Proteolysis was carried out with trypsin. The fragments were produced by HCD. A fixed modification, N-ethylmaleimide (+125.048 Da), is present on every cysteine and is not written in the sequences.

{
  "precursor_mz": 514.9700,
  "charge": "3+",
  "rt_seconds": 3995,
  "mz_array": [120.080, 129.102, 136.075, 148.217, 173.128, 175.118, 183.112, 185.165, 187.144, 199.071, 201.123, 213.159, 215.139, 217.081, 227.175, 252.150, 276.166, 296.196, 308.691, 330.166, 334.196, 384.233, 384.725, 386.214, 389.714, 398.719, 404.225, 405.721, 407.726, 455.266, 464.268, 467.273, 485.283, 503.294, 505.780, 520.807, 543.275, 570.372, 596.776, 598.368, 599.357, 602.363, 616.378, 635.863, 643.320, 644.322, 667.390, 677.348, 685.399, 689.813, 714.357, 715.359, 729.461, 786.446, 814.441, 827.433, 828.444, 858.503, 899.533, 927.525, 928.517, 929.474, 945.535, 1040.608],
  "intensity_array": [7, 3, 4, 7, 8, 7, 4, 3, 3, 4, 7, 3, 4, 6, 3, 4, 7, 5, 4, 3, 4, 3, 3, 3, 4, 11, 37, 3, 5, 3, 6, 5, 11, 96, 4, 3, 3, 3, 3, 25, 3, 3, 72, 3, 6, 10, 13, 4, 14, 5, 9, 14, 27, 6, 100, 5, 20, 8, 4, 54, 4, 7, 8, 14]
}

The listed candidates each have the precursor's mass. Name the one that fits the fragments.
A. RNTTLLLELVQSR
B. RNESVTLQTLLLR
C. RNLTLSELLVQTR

Pick C, RNLTLSELLVQTR.

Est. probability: 0.99
Interpreted peaks:
  173.128 int. LS-CO
  175.118 y1
  183.112 int. LS-H2O
  185.165 int. LV-CO
  187.144 int. LT-CO
  199.071 int. SE-H2O
  201.123 int. LS
  213.159 int. LV
  215.139 int. LT
  217.081 int. SE
  227.175 int. LL
  252.150 y4++
  276.166 y2
  308.691 y5++
  330.166 int. LSE
  334.196 b6-H2O++
  384.233 b3
  386.214 y3-H2O
  398.719 b7-H2O++
  404.225 y3
  407.726 b7++
  464.268 b8++
  467.273 b4-H2O
  485.283 b4
  503.294 y4
  520.807 b9++
  570.372 a5
  598.368 b5
  599.357 y5-NH3
  616.378 y5
  667.390 b6-H2O
  685.399 b6
  729.461 y6
  786.446 a7
  814.441 b7
  858.503 y7
  899.533 a8
  927.525 b8
  928.517 y8-NH3
  945.535 y8
  1040.608 b9